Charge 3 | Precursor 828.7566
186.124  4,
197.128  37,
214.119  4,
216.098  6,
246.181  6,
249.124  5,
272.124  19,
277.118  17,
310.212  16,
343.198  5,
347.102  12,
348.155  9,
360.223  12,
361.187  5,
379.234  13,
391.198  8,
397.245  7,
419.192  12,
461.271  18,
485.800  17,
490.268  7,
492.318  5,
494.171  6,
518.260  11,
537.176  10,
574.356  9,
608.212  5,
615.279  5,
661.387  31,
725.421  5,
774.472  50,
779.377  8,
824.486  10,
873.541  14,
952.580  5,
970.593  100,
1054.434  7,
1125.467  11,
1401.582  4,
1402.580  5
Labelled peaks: 246.181: y2 +VK, 360.223: y3 +N, 461.271: y4 +T, 574.356: y5 +L, 661.387: y6 +S, 774.472: y7 +L, 873.541: y8 +V, 970.593: y9 +P, 485.800: y9^2, 272.124: b3 +AAE, 419.192: b4 +F, 518.260: b5 +V, 779.377: b7 +NF, 1054.434: b9 +C(cam)D, 1125.467: b10 +A, 1401.582: b12 +FE, 343.198: y3-NH3, 952.580: y9-H2O, 615.279: b6-NH3, 391.198: a4, 490.268: a5, 186.124: int VN-CO, 197.128: int PV, 214.119: int VN, 216.098: int TN, 249.124: int EF-CO, 277.118: int EF, 310.212: int IPV, 347.102: int C(cam)DA, 348.155: int AEF, 361.187: int FVN, 397.245: int PVLS, 494.171: int FC(cam)DA, 537.176: int NFC(cam)D, 1402.580: b12+i
Candidate sequences:
1. AAEFVNFC(cam)DAFEIPVLSLTNVK, 0.99
Monoisotopic mass: 2483.2406 Da | Precursor error: +2.9 ppm | Intensity explained: 93% | Bond coverage: 15 of 21 | Neutral mass: 2483.248 Da | Residues whose order the peaks leave open: A1-E3, N6-F7, C8-D9, F11-E12, V21-K22

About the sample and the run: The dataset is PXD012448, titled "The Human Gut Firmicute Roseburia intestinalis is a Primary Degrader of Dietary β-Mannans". organism=Roseburia intestinalis L1-82. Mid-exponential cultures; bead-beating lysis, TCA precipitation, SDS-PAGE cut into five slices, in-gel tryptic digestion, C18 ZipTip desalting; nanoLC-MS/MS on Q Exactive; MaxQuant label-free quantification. Recorded for this sample: strain: L1-82; genome: PRJNA30005; medium: YCFA with 0.5% acetylated galactoglucomannan; time: mid-exponential phase. The digesting enzyme was trypsin. Instrument: Q Exactive, HCD.